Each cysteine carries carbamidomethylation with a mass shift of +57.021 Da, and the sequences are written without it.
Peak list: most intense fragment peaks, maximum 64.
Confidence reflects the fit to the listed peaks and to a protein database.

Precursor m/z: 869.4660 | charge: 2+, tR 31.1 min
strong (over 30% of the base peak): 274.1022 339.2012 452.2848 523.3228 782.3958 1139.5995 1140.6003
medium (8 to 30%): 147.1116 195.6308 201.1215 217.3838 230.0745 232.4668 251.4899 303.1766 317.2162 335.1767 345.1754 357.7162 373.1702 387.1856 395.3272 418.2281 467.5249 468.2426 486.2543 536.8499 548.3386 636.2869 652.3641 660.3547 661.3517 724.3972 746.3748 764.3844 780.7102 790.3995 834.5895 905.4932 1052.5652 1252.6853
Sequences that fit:
1. LSADVISFSAAQSSVKK, 0.99
Modifications: none | Share of listed intensity explained: 39% | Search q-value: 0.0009 | Source protein: Aspartate carbamoyltransferase catalytic subunit (pyrB, A5FB79) | Protein positions: 71-87 | Precursor neutral mass: 1736.917 Da
Assigned peaks: 147.1116 [y1], 201.1215 [b2], 274.1022 [int. SAD], 373.1702 [int. SADV], 387.1856 [b4], 468.2426 [b5-H2O], 486.2543 [b5], 548.3386 [y5], 905.4932 [y9], 1052.5652 [y10], 1139.5995 [y11], 1140.6003 [y11 iso1], 1252.6853 [y12]

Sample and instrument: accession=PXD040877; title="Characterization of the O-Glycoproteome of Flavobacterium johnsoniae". The biological material was derived from Flavobacterium johnsoniae UW101. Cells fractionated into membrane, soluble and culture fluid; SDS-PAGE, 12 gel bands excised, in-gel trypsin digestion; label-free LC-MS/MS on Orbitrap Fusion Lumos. Sample details: strain: UW101; material: soluble fraction; extract: SDS-PAGE gel bands, trypsin digest. The proteins had been digested by trypsin. These spectra were measured on Orbitrap Fusion Lumos.